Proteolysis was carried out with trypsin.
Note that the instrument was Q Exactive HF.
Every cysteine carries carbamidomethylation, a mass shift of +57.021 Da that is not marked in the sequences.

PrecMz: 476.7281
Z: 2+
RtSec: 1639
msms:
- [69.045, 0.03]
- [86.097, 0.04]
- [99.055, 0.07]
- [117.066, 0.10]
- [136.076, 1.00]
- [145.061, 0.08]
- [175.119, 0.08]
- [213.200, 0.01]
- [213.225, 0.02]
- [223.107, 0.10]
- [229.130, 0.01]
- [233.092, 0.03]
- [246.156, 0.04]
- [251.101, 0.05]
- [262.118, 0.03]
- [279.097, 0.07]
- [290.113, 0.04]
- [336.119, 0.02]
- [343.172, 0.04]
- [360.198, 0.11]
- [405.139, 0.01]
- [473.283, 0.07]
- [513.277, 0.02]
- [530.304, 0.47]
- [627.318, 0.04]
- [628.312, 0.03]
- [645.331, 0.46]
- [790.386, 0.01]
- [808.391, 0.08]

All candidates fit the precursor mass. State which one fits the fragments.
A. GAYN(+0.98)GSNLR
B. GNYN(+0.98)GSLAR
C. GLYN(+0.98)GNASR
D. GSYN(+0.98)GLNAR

GSYN(+0.98)GLNAR, listed as D.

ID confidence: near certain, 99%
Ions assigned:
L/I immonium: 86.097
a2: 117.066
Y immonium: 136.076
b2: 145.061
y1: 175.119
int(SY-CO): 223.107
y2-NH3: 229.130
int(SY-H2O): 233.092
y2: 246.156
int(SY): 251.101
int(YN(+0.98)): 279.097
b3-H2O: 290.113
int(YN(+0.98)G): 336.119
y3-NH3: 343.172
y3: 360.198
b4-H2O: 405.139
y4: 473.283
y5-NH3: 513.277
y5: 530.304
y6: 645.331
y7: 808.391